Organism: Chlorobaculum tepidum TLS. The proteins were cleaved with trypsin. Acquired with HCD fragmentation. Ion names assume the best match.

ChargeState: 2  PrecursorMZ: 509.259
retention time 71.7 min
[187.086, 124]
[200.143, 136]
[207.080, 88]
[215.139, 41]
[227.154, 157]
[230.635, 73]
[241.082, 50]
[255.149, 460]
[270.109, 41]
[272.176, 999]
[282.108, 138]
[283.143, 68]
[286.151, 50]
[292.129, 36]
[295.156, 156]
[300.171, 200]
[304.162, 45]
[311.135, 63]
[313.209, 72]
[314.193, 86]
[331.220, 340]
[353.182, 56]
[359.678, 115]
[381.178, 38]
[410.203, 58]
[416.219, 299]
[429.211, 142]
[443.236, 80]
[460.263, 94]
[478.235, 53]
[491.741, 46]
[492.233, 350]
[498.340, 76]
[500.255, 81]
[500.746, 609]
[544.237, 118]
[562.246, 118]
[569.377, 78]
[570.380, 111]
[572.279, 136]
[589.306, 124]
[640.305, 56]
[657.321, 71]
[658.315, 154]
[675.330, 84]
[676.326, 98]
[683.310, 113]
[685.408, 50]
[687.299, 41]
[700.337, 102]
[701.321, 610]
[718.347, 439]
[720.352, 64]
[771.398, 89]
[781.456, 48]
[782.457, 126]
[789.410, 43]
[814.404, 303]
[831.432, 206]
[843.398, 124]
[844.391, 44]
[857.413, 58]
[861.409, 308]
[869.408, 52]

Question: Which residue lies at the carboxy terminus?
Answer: Arginine, R.

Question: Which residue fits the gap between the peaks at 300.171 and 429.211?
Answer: gap=129.040; residue=glutamate (E); residue mass=129.043

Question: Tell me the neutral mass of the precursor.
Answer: With 1.00728 as the proton mass, (m/z − 1.00728) × 2 = 1016.503 Da.

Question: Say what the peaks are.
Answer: [(331.220, "y2+ +RR"), (460.263, "y3+ +E"), (589.306, "y4+ +E"), (295.156, "y4++"), (718.347, "y5+ +E"), (359.678, "y5++"), (831.432, "y6+ +I"), (416.219, "y6++"), (300.171, "b2+ +WI"), (429.211, "b3+ +E"), (687.299, "b5+ +EE"), (843.398, "b6+ +R"), (313.209, "y2-H2O+"), (314.193, "y2-NH3+"), (443.236, "y3-NH3+"), (572.279, "y4-NH3+"), (286.151, "y4-H2O++"), (700.337, "y5-H2O+"), (701.321, "y5-NH3+"), (814.404, "y6-NH3+"), (272.176, "a2+"), (500.255, "precursor-H2O++"), (500.746, "precursor-NH3++"), (544.237, "int EEER")]

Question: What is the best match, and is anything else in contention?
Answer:
1. WIEEERR | near certain, 99%